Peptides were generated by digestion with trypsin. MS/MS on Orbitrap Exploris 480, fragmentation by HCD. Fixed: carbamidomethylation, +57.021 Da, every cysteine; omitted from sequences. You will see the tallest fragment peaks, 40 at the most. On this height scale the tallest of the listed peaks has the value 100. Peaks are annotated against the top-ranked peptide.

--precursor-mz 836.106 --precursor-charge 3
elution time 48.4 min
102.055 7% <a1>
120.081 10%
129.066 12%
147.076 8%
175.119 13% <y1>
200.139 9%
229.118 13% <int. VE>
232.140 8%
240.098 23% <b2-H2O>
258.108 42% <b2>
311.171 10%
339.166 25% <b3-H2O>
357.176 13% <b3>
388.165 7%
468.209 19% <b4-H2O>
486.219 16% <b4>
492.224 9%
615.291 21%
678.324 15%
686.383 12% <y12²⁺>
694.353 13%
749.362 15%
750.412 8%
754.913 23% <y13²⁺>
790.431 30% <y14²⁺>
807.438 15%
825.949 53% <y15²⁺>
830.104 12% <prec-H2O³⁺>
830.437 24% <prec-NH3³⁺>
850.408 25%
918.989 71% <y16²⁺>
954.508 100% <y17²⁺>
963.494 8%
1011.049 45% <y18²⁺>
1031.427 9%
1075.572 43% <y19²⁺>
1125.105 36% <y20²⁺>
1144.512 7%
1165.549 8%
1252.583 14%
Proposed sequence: EQVEIAWAAHGLSVVVVEEERR (90%)
Monoisotopic mass: 2505.2976 Da
Intensity explained: 73%
Precursor neutral mass: 2505.296 Da
Residues whose order the peaks leave open: E1-Q2, G11-R21